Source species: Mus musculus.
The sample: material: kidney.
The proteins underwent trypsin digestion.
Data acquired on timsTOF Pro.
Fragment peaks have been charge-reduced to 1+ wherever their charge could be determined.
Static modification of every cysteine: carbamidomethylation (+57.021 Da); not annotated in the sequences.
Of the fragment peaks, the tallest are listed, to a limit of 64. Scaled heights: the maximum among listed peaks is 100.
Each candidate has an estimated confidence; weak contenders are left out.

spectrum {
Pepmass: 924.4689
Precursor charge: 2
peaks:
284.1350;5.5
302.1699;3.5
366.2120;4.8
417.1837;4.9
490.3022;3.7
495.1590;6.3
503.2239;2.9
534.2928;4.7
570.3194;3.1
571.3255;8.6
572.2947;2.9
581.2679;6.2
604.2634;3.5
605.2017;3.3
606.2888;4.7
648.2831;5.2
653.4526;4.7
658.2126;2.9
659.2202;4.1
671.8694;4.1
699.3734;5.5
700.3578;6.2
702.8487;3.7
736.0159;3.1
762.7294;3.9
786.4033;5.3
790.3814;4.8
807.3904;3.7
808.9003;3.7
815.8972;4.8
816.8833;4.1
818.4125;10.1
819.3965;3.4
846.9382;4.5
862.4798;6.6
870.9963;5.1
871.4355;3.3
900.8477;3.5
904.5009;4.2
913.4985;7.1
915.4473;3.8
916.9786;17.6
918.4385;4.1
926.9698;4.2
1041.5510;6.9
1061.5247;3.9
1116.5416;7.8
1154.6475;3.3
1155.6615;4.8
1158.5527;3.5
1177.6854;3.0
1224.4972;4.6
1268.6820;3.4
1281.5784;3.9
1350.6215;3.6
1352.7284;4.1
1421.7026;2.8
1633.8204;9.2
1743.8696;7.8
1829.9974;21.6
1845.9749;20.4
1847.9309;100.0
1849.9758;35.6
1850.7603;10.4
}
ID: TLSDYNIQK[hydroxyisobutyryl]ESTLHL
Match probability: 40%
Neutral mass: 1846.923 Da
Annotation:
y5	570.3194
y6	699.3734
y7	913.4985
y8	1041.5510
y9	1154.6475
y10	1268.6820
y13	1633.8204
b3	302.1699
b7	807.3904
b13^2	790.3814
y13-NH3^2	808.9003
b8-NH3	918.4385
prec	1847.9309